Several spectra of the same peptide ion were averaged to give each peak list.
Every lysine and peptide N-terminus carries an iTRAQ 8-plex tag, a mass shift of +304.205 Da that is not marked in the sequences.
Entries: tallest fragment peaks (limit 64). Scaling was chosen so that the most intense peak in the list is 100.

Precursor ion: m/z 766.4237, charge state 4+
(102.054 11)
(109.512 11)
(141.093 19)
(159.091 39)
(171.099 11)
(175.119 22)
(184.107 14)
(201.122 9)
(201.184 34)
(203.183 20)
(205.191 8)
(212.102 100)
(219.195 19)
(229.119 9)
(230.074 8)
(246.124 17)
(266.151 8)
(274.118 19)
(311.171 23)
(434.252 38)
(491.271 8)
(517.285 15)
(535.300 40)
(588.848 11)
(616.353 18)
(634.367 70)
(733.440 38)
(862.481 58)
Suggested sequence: ETVVEVPNVSWNDIGGLENVKR
Probability: 90%
Also possible: none found
Monoisotopic mass: 3061.6658 Da
Bonds covered: 7 of 21
Species: Arabidopsis thaliana
Matched peaks: 175.119 [y1], 588.848 [y8^2], 434.252 [b1], 535.300 [b2], 634.367 [b3], 733.440 [b4], 862.481 [b5], 517.285 [b2-H2O], 616.353 [b3-H2O], 184.107 [PN-CO internal], 201.122 [TV internal], 212.102 [PN internal], 229.119 [VE internal], 230.074 [ND internal], 246.124 [SW-CO internal], 274.118 [SW internal], 311.171 [VPN internal], 102.054 [immonium E], 159.091 [immonium W]

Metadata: The sample was sourced from Arabidopsis thaliana. The fragments were produced by HCD.